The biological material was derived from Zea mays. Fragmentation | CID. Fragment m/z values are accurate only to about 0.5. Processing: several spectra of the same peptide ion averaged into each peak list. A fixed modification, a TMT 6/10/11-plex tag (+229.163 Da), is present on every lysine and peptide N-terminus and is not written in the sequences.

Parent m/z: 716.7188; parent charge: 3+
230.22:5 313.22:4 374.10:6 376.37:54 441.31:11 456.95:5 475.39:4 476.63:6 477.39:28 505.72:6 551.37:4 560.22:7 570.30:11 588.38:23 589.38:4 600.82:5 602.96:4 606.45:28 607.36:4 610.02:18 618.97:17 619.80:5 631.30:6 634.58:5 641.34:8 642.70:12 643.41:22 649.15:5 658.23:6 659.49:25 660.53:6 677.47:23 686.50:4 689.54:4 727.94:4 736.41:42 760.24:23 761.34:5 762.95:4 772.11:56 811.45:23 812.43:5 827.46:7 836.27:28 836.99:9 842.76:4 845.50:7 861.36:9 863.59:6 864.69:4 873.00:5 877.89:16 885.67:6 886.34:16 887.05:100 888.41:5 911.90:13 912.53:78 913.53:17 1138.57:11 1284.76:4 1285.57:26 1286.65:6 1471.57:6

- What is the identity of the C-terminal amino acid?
  Lysine (K)

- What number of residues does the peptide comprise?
  14 residues long.

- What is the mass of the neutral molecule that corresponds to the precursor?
  Applying (m/z − 1.00728) × 3 yields 2147.135 Da.

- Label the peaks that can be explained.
  376.37 y1 +K
477.39 y2 +T
606.45 y3 +E
677.47 y4 +A
863.59 y5 +W
618.97 y8++ +PEF
551.37 b3 +TYG
811.45 b5 +FL
912.53 b6 +T
1138.57 b8 +PE
1285.57 b9 +F
643.41 b9++
736.41 b10++ +W
772.11 b11++ +A
836.27 b12++ +E
887.05 b13++ +T
588.38 y3-H2O
659.49 y4-H2O
845.50 y5-H2O
610.02 y8-H2O++
762.95 b11-H2O++
877.89 b13-H2O++
570.30 y7++ or b8++
607.36 y3 13C
660.53 y4-H2O 13C
812.43 b5 13C
913.53 b6 13C
1286.65 b9 13C

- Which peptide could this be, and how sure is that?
  TYGFLTPEFWAETK 99%

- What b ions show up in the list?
  b3, b5, b6, b8, b9, b10, b11, b12 and b13.

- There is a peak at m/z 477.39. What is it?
  m/z 477.39 is identified as y2, representing the last 2 residues (TK), charge 1+.

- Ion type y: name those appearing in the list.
  y1, y2, y3, y4, y5 and y8.